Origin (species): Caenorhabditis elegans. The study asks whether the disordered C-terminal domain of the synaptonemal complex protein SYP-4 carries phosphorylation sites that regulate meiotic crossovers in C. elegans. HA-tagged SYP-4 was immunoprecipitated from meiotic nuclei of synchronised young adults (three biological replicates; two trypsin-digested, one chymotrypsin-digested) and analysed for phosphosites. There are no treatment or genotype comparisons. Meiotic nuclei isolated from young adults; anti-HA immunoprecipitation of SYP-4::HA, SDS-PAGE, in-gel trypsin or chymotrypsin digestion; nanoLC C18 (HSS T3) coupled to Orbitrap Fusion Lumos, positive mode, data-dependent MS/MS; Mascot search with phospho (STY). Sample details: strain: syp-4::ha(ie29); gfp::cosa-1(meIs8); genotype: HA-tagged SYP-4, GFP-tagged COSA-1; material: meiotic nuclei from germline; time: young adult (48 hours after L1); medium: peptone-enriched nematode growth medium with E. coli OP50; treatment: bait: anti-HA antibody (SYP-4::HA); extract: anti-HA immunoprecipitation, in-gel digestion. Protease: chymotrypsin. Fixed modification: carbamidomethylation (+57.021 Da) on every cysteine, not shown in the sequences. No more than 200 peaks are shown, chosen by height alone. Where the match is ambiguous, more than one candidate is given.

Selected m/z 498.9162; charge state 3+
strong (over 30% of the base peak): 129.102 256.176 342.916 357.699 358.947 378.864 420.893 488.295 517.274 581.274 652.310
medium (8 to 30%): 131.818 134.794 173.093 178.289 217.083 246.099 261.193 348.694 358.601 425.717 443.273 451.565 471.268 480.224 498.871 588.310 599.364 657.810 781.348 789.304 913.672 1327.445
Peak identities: y2-64 at 173.093, b2 at 256.176, b6-18^2 at 348.694, b6^2 at 357.699, a4 at 443.273, b4 at 471.268, y4 at 480.224, y5-64 at 517.274, y5 at 581.274, y6-64 at 588.310, b5 at 599.364, y6 at 652.310, y7 at 781.348
Proposed peptide: VRQSKDEATSRAM[Oxidation]
Chance of being right: 99%
Elemental formula: C58H103N21O23S | Mass error: +0.8 ppm | Intensity explained: 39% | Bond coverage: 7 of 12 | Source protein: TPR_MLP1_2 domain-containing protein (npp-21, Q5WRT9) | Organism: Caenorhabditis elegans | Precursor neutral mass: 1493.727 Da | Peptide ends: one end was not made by the enzyme